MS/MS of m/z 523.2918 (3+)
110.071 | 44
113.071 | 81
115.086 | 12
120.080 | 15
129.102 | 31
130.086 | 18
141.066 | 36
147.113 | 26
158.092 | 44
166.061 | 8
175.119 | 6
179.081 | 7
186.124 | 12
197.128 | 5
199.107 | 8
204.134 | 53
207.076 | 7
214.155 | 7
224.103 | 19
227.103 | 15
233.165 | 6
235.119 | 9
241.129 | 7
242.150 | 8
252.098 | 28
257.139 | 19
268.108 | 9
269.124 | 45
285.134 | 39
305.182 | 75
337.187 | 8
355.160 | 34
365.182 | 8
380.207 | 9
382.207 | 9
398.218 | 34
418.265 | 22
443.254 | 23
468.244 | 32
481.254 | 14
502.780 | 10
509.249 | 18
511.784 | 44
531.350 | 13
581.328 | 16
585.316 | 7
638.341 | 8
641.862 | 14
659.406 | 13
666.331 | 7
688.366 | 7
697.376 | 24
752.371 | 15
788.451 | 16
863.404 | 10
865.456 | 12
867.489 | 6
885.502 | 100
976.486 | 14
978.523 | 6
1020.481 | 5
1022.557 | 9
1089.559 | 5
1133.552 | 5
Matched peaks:
110.071 → immonium H
120.080 → immonium F
129.102 → y1-H2O
130.086 → y1-NH3
147.113 → y1
186.124 → y2-H2O
199.107 → internal PE-CO
204.134 → y2
214.155 → internal QL-CO
227.103 → internal PE
235.119 → internal HP
242.150 → internal QL
257.139 → internal FH-CO
269.124 → b2-NH3
285.134 → internal FH
305.182 → y3
355.160 → internal PEQ
382.207 → b3-NH3
398.218 → internal LFH
418.265 → y4
443.254 → y8^2+
468.244 → internal PEQL
502.780 → y9-H2O^2+
511.784 → y9^2+
531.350 → y5
581.328 → internal PEQLI
585.316 → y10^2+
641.862 → y11^2+
659.406 → y6
666.331 → b5-NH3
697.376 → y12-NH3^2+
788.451 → y7
867.489 → y8-H2O
885.502 → y8
1020.481 → b8-NH3
1022.557 → y9
Assignment: R(cit)QLFHPEQLITGK
P(correct): 95%
Next best: none close
PTMs: citrullination on R1 | Monoisotopic mass: 1566.8518 Da | Error: +1.1 ppm | Bond coverage: 11 of 12 | Stretches of unproven order: R1-Q2

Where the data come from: Sampled organism(s): Homo sapiens. Sample details: clinical group: histologically normal; time: adult; material: spinal cord; extract: basic reversed-phase peptide fractionation; method: basic reversed-phase fractionation, LTQ Orbitrap Elite; fraction: 19. Peptide fragmentation: HCD.